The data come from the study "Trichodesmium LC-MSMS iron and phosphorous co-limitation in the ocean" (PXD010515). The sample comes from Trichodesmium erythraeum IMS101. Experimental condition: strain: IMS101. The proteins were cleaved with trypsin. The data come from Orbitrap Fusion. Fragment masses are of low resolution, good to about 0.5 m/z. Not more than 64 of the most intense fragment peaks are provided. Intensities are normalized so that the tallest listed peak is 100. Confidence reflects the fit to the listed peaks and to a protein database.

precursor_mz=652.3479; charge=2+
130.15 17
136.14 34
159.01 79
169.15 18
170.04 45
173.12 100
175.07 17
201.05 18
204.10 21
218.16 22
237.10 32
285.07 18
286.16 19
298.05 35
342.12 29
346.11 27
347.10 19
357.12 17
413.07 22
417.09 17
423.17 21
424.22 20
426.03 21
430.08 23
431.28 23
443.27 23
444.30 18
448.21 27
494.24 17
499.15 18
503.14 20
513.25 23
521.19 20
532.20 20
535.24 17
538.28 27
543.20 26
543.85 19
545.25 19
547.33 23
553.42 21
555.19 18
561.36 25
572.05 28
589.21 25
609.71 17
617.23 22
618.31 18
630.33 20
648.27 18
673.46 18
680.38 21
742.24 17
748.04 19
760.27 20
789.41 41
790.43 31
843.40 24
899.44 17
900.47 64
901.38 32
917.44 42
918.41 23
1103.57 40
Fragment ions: {"y2 +AK": 218.16, "y4 +TE": 448.21, "y5 +L": 561.36, "y7 +DL": 789.41, "y8 +Q": 917.44, "y9 +W": 1103.57, "b2 +SI": 201.05, "b5 +WQD": 630.33, "y8-H2O": 899.44, "y8-NH3": 900.47, "a2": 173.12, "immonium W": 159.01, "y8-NH3 isotope": 901.38, "y8 isotope": 918.41}
Peptide matches:
1) SIWQDLLTEAK (secure)
PTMs: none
Formula: C59H94N14O19
Theoretical neutral mass: 1302.6820 Da
Precursor mass error: -0.6 ppm
Bonds covered: 7 of 10
Order taken from the database: S1-I2, T8-E9, A10-K11